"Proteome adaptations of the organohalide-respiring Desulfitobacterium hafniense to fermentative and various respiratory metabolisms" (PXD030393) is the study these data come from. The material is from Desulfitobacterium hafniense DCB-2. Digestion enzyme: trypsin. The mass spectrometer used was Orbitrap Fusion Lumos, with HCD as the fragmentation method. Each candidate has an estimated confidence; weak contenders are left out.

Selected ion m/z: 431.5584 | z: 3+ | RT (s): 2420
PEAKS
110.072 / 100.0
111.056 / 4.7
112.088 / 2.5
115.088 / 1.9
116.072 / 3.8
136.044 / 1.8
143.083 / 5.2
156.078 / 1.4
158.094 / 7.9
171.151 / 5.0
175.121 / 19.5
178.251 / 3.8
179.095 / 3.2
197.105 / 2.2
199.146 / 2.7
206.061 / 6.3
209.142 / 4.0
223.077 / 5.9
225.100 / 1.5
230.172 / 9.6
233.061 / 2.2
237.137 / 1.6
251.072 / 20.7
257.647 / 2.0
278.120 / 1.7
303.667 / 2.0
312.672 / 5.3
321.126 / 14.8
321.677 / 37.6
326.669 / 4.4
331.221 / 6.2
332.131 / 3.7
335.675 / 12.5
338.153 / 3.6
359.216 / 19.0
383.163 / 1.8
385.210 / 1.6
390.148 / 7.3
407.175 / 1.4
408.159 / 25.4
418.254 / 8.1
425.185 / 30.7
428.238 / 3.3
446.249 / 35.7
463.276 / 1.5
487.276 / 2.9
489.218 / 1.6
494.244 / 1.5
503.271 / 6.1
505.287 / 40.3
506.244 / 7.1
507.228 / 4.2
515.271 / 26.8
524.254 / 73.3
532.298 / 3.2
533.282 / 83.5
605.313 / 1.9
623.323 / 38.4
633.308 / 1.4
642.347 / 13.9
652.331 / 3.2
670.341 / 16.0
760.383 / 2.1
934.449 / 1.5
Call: [+229.1629]-ESSHVVSM[+31.9898]R (very likely)
Modified residues: a TMT 6/10/11-plex tag on the N-terminus and dioxidation on M8; Elemental formula: C49[13C]4H90N15[15N]O19S; Calculated monoisotopic mass: 1291.6393 Da; Protein: Glycerol operon regulatory protein (Dhaf_4386, B8FVI9); Protein's organism: Desulfitobacterium hafniense; Order not fixed by the main ion series: none
Fragment assignments:
110.07: H immonium
533.28: b3
524.25: y4
505.29: a3
623.32: y5
446.25: b2
425.19: y3
515.27: b3-H2O
408.16: y3-NH3
251.07: internal SM[+31.9898]
175.12: y1
359.22: b1
670.34: b4
321.13: y2-NH3
642.35: a4
335.68: b4++
230.17: whole tag
418.25: a2
158.09: y1-NH3
506.24: y4-H2O
331.22: a1
223.08: internal SM[+31.9898]-CO
171.15: internal VV-CO
326.67: b4-H2O++
507.23: y4-NH3
209.14: internal HV-CO
338.15: y2
428.24: b2-H2O
652.33: b4-H2O
199.15: internal VV
112.09: R-NH3 immonium
233.06: internal SM[+31.9898]-H2O
197.11: internal SH-CO
760.38: y6
605.31: y5-H2O
237.14: internal HV
385.21: b5++
934.45: y8
225.10: internal SH
407.18: y3-H2O